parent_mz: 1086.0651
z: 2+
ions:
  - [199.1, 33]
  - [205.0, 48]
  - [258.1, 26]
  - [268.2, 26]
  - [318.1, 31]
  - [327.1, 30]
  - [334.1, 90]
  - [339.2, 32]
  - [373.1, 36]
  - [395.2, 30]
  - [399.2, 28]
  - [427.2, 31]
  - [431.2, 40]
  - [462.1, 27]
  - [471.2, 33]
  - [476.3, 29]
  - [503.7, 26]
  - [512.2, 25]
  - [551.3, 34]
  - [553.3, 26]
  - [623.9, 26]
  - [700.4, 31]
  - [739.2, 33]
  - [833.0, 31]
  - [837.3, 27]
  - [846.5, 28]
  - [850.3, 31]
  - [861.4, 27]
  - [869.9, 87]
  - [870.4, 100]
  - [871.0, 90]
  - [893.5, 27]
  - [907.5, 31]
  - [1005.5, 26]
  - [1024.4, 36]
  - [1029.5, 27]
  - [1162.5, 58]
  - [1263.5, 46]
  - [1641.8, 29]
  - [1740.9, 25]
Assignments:
| m/z | ion |
|---|---|
| 476.3 | y4+ |
| 846.5 | y7+ |
| 1641.8 | y14+ |
| 870.4 | y15++ |
| 205.0 | b2+ |
| 334.1 | b3+ |
| 258.1 | y2-H2O+ |
| 512.2 | b5-H2O+ |
| 837.3 | b8-H2O+ |
| 861.4 | y15-H2O++ or y15-NH3++ |
Candidates, best first:
  FGEVPPEVQTQIEQLSLEK | highly likely, 90%
Modified residues: none

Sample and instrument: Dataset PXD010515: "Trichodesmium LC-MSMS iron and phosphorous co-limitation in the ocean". Source organism: Trichodesmium erythraeum IMS101. Sample conditions: strain: IMS101. Peptides were generated by digestion with trypsin. Instrument = Orbitrap Fusion. Low-resolution MS/MS; allow 0.5 m/z on fragment masses.